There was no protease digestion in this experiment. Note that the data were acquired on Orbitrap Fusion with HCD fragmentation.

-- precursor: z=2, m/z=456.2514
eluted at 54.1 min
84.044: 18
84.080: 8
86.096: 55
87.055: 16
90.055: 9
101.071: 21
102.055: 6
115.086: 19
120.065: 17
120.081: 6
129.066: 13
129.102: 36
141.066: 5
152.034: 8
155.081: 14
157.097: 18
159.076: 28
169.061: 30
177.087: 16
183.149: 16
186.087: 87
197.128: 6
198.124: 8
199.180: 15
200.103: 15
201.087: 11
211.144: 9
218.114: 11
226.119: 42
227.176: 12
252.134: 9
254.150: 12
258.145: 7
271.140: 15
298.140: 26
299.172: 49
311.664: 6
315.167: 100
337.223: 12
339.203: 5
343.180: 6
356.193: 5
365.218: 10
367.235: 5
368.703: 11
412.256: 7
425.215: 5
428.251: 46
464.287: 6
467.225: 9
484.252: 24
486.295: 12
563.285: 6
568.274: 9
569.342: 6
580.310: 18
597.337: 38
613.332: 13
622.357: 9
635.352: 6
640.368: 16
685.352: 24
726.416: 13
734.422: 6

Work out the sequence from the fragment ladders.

The precursor, m/z 456.2514 with charge state 2+, has neutral mass 910.488 Da.

y ladder, starting at 19.018 for water plus a proton, read from the C-terminus:
y1 90.055: +71.037 = A
y2 218.114: +128.059 = Q
y3 315.167: +97.053 = P
y4 428.251: +113.084 = L/I
y6 613.332: +185.081 = a gap, perhaps A + N, or G + Q
y7 726.416: +113.084 = L/I
From the last y ion to the intact peptide (MH+): 185.08 = a gap, perhaps A + N, or G + Q

The b ions, taken from the N-terminus, build up from a proton (1.007):
b2 186.087: +185.080 = a gap, perhaps A + N, or G + Q
b3 299.172: +113.085 = L/I
b4 356.193: +57.021 = G
b5 484.252: +128.059 = Q
b6 597.337: +113.085 = L/I
Whole peptide (MH+, less water) minus the last b ion: 296.15 = a gap that this step does not resolve

These steps get as far as {185.080}LGQLPQA, leaving the gaps open. L stands for leucine or isoleucine, which have the same mass.

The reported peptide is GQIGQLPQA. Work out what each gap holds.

185.080: GQ, 185.080 by calculation
Total: 910.487 Da calculated, 910.488 Da from the precursor.

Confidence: near certain, 99%
Labelled peaks:
y1 90.06
y2 218.11
y3 315.17
y4 428.25
y6 613.33
y7 726.42
b2 186.09
b3 299.17
b4 356.19
b5 484.25
b6 597.34
y2-H2O 200.10
y2-NH3 201.09
y3-NH3 298.14
b2-NH3 169.06
b5-NH3 467.23
b6-NH3 580.31
a6 569.34
LP-CO internal 183.15
PQ-CO internal 198.12
LP internal 211.14
PQ internal 226.12
QLP internal 339.20
IGQL internal 412.26
imm. Q-NH3 84.04
imm. L/I 86.10
imm. Q 101.07
Likely interfering peptide: GVNPGPIVGT (2+, m/z 455.75): y1 120.07, b2 157.10, y2 177.09, b3 271.14, b5 425.22, y5 486.30, b7 635.35, y7 640.37, b8 734.42